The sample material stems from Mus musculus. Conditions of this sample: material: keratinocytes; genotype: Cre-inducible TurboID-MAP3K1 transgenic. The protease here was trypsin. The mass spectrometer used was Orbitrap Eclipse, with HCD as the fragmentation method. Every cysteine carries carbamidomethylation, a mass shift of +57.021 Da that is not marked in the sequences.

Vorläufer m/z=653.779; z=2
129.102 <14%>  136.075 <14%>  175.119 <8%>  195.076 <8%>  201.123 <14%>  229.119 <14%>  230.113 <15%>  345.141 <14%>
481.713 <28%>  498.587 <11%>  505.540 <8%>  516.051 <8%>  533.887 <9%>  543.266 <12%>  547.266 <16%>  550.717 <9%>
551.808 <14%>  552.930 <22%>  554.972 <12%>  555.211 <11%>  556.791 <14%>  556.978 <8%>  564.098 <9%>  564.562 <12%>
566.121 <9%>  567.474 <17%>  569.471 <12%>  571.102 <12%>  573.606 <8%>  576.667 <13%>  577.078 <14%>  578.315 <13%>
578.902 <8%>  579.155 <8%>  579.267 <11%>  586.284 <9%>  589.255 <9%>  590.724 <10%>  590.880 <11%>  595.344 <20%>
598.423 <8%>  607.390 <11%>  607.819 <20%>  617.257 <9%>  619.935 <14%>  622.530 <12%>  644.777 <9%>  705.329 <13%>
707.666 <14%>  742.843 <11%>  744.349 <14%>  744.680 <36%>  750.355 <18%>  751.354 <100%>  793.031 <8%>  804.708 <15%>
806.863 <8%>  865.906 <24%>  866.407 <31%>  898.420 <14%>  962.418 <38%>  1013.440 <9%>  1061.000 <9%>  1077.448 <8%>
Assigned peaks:
- y1+, 175.12
- y4+, 547.27
- y6+, 705.33
- y8+, 962.42
- y8++, 481.71
- y9+, 1077.45
- b2+, 230.11
- b3+, 345.14
- y8-CH4SO+, 898.42
- y9-CH4SO+, 1013.44
- p-H2O++, 644.78
Proposed sequence: TQDPCSAPQM(+15.99)R (99%)
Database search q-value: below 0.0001
Order not shown by the fragments: T1-Q2, P4-C5, S6-A7, P8-M10